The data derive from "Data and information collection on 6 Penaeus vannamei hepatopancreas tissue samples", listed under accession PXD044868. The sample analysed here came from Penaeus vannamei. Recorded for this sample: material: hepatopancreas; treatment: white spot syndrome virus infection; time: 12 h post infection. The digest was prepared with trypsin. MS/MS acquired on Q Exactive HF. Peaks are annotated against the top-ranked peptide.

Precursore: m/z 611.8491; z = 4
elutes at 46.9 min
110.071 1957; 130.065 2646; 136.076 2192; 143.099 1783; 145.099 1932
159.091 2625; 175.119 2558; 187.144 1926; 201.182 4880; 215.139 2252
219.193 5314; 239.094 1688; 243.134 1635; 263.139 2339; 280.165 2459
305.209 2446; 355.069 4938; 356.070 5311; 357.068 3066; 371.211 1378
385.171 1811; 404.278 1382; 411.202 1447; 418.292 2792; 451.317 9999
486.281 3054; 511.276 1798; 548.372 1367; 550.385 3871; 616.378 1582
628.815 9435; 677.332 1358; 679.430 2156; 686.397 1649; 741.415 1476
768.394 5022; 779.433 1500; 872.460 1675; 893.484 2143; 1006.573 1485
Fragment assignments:
451.317	y1
550.385	y2
679.430	y3
741.415	b4
371.211	b4++
872.460	b5
628.815	b9++
677.332	b10++
768.394	b12-H2O++
385.171	PATD internal
110.071	Imm-H
Candidates, best first:
- [+304.2054]-EAVHMPATDPISVLEVK[+304.2054] 0.90
Mods: an iTRAQ 8-plex tag on the N-terminus and an iTRAQ 8-plex tag on K17
Molecular formula: C95[13C]14H182N26[15N]2O32S
Share of listed intensity explained: 36%
Cleavages seen: 7 of 16
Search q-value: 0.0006
Source protein: Uncharacterized protein (C7M84_004820, A0A423TJG3)
Residues: 536-552
Residues whose order the peaks leave open: E1-H4, P6-D9, I11-L14